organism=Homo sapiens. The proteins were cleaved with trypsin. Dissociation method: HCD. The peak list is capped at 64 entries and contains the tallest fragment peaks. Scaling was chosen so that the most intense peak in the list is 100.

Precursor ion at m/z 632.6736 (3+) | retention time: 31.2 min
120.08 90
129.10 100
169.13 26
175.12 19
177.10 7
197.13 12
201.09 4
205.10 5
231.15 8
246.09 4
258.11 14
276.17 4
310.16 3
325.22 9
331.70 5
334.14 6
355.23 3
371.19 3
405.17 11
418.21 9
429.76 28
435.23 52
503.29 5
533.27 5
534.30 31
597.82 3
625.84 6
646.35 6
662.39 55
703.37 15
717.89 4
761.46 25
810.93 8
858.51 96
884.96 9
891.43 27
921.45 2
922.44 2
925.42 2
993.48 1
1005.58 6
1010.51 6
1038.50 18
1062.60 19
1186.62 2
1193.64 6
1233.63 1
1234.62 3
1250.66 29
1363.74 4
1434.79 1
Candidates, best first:
  KFGEAIGMGFPVKVPYR (confident)
Mods: none
Chemical formula: C90H138N22O21S
Bond coverage: 13 of 16
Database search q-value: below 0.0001
Protein's organism: Homo sapiens
Residues whose order the peaks leave open: K1-F2, G3-E4, P15-Y16
Labelled peaks: 858.51: y_7; 120.08: imm. F; 662.39: y_5; 435.23: y_3; 534.30: y_4; 1250.66: y_11; 429.76: y_7^2+; 891.43: b_9; 169.13: internal-PV-28; 761.46: y_6; 1062.60: y_9; 175.12: y_1; 1038.50: b_10; 703.37: b_7; 258.11: internal-GEA; 197.13: internal-PV; 405.17: internal-FGEA; 418.21: y_3-17; 325.22: internal-PVK; 810.93: y_15^2+; 177.10: internal-FG-28; 625.84: y_11^2+; 1010.51: a_10; 1005.58: y_8; 1193.64: y_10; 646.35: b_6; 334.14: internal-FGE; 205.10: internal-FG; 503.29: y_8^2+; 533.27: b_5; 331.70: y_5^2+; 1363.74: y_12; 276.17: b_2; 201.09: internal-EA; 717.89: y_13^2+; 246.09: internal-GMG; 371.19: internal-GEAI; 1234.62: b_12; 1233.63: y_11-17; 1434.79: y_13